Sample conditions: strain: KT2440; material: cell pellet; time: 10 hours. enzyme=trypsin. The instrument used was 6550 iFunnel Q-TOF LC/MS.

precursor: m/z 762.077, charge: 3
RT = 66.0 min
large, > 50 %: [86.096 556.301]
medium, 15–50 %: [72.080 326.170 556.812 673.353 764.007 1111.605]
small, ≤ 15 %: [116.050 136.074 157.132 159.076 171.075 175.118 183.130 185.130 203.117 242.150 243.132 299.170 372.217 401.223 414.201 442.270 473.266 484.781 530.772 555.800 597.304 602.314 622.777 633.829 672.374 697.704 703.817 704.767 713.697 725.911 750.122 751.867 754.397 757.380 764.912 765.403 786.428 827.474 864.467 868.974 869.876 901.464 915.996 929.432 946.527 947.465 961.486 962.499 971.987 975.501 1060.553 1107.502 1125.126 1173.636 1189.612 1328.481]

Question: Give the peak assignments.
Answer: 473.266 -> y4, 602.314 -> y5, 673.353 -> y6, 786.428 -> y7, 901.464 -> y8, 1111.605 -> y10, 556.301 -> y10^2, 868.974 -> y16^2, 401.223 -> b4, 961.486 -> b9, 1060.553 -> b10, 1173.636 -> b11, 157.132 -> int. LA-CO, 185.130 -> int. LA, 299.170 -> int. LGQ, 326.170 -> int. PID, 414.201 -> int. LGQD, 72.080 -> Imm-V, 86.096 -> Imm-L/I

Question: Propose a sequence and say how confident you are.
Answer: VMGIFLGQDVIPIDLAETPQK
Confidence: almost certain